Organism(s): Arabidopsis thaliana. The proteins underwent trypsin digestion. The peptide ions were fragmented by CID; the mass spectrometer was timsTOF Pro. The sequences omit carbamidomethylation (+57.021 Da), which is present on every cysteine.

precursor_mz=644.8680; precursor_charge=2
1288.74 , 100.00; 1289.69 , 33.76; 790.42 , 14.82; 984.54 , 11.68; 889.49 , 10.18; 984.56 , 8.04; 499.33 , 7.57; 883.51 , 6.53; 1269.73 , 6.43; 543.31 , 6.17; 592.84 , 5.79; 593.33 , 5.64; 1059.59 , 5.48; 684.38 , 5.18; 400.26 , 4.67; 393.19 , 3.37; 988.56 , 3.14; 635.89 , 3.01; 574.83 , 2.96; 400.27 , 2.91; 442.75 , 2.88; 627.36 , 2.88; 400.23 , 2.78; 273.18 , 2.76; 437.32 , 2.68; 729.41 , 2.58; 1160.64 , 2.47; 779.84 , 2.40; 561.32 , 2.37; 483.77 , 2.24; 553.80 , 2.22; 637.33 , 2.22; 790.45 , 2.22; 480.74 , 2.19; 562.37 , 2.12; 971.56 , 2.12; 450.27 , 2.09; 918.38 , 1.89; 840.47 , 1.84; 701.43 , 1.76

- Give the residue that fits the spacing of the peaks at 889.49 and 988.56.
  It works out to 99.07, which fits valine (V) (residue mass 99.07).

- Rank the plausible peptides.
  KTAVVTEQVTGR - 0.99

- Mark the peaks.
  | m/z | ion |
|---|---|
| 790.42 | y7+ |
| 889.49 | y8+ |
| 988.56 | y9+ |
| 1059.59 | y10+ |
| 1160.64 | y11+ |
| 400.26 | b4+ |
| 499.33 | b5+ |
| 1288.74 | precursor+ |

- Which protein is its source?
  Aldose 1-epimerase (T23J7.130, Q9STT3), residues 273 to 284.